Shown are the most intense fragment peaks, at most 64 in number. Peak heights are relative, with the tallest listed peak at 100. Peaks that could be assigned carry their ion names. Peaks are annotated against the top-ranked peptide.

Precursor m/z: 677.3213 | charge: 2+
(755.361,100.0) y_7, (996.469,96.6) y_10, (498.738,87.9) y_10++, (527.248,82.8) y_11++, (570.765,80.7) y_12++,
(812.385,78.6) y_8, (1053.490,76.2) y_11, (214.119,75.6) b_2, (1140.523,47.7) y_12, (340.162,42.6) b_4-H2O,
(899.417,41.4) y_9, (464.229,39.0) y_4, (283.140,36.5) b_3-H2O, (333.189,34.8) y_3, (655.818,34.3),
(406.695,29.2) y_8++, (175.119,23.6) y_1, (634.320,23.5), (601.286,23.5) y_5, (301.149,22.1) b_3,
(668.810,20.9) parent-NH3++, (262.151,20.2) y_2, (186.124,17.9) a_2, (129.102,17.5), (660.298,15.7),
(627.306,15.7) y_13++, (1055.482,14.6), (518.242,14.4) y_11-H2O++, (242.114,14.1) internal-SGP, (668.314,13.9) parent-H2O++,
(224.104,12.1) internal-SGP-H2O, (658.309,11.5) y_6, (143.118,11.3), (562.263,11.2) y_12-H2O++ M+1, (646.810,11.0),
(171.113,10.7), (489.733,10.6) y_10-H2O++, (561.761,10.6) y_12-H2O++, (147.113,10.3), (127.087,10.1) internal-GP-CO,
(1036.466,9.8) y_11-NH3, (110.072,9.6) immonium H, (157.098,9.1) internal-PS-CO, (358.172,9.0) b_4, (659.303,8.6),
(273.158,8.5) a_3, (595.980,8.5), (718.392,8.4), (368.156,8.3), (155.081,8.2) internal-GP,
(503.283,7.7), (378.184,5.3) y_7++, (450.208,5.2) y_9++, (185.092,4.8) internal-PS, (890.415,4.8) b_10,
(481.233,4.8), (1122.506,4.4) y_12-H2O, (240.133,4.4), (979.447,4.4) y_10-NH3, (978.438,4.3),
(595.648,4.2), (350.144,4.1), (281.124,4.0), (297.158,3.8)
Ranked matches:
1) (carb)-GLSGPSGPGHMASR: high, 99%
Mods: carbamylation on the N-terminus
Chemical formula: C54H88N20O19S
Theoretical neutral mass: 1352.6255 Da
Share of listed intensity explained: 85%
Protein's organism: Homo sapiens
Order not fixed by the main ion series: none

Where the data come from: This sample is of Homo sapiens origin. Conditions of this sample: strain: U2OS; treatment: hydroxyurea; time: 2 h; extract: His10-SUMO-2 conjugate purification (denaturing). For digestion, trypsin was used. Fragmentation: HCD.